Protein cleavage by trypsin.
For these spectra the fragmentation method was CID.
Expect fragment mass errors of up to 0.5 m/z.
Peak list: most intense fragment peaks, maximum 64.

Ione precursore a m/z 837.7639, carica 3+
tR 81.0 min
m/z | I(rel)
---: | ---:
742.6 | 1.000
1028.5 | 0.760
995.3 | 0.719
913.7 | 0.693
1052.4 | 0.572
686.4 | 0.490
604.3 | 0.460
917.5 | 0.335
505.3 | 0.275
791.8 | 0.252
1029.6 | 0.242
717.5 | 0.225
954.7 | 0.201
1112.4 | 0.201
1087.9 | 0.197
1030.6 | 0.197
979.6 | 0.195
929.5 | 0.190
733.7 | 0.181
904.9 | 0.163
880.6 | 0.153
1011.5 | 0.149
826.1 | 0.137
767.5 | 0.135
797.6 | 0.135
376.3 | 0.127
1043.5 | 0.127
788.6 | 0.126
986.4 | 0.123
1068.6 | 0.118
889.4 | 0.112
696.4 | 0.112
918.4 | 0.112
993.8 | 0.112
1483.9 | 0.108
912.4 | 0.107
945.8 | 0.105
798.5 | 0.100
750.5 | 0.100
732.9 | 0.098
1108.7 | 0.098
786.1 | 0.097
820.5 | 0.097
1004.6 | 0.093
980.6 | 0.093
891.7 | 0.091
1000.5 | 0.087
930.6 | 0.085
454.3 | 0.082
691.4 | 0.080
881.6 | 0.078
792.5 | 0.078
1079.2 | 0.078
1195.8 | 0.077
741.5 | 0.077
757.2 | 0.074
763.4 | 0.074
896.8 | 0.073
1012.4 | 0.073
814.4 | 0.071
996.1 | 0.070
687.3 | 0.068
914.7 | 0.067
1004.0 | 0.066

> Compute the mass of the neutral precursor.
M = (m/z − 1.00728) × 3 = 2510.270 Da.

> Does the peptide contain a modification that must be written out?
Yes, as follows: cyclisation to pyroglutamate on the N-terminus.

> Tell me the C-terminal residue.
R = arginine.

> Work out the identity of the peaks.
y3 (376.3) | y4 (505.3) | y5 (604.3) | b6 (686.4) | b6 isotope (687.3) | y6 (717.5) | b13^2 (741.5) | y13^2 (742.6) | y7 (788.6) | y14^2 (791.8) | b7 (814.4) | b8-NH3 (912.4) | y16^2 (913.7) | y8 (917.5) | y8 isotope (918.4) | b8 (929.5) | b8 isotope (930.6) | b17^2 (954.7) | y17^2 (995.3) | a9 (1000.5) | b18^2 (1004.0) | b9-NH3 (1011.5) | b9-NH3 isotope (1012.4) | b9 (1028.5) | b9 isotope (1029.6) | y9 (1030.6) | y18^2 (1052.4) | b19^2 (1068.6) | y19^2 (1087.9) | b20^2 (1112.4) | y13 (1483.9)

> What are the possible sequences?
[-17.0265]-QLLANYQDVPENLIEAIVESNR
Estimated confidence: 99%

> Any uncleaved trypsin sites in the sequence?
Zero.

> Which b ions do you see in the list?
b6, b7, b8, b9, b13, b17, b18, b19 and b20.

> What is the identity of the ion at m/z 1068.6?
Ion: b19^2. m/z: 1068.6. Corresponds to the first 19 residues (QLLANYQDVPENLIEAIVE), charge 2+.

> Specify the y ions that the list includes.
y3, y4, y5, y6, y7, y8, y9, y13, y14, y16, y17, y18 and y19.